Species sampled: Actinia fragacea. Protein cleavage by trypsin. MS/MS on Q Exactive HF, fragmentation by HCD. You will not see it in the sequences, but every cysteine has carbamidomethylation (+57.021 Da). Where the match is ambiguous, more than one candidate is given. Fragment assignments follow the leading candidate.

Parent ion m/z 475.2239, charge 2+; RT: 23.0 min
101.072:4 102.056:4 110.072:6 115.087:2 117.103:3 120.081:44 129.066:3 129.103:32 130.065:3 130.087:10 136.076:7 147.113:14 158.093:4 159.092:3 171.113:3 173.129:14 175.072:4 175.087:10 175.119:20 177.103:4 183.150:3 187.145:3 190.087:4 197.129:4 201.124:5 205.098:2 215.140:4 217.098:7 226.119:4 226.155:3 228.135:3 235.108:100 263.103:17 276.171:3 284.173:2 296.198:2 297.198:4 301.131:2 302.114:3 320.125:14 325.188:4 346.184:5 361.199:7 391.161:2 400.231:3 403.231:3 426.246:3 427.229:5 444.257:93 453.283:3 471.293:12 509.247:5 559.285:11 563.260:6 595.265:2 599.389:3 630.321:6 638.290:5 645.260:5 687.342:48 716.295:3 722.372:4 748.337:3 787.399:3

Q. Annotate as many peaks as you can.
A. {"y1 +R": 175.12, "y4 +PTA": 444.26, "y5 +D": 559.29, "y6 +A": 630.32, "y7 +G": 687.34, "b2 +DF": 263.10, "b3 +G": 320.13, "b4 +A": 391.16, "y1-17": 158.09, "y4-18": 426.25, "y4-17": 427.23, "b3-18": 302.11, "a2": 235.11, "internal GA-28": 101.07, "internal GA": 129.07, "internal FG-28": 177.10, "internal FG": 205.10, "F immonium": 120.08}

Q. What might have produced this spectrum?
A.
1. DFGADPTAR, 99%

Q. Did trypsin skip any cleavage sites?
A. No site was missed.

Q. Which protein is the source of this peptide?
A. Poly [ADP-ribose] polymerase (LOC116301314, A0A6P8IH89, Actinia tenebrosa), residues 105 to 113 (shared; other genes: 1).

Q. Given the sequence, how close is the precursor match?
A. Against the calculated m/z of 475.2223, the error is +3.3 ppm.

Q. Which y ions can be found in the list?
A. y1, y4, y5, y6 and y7.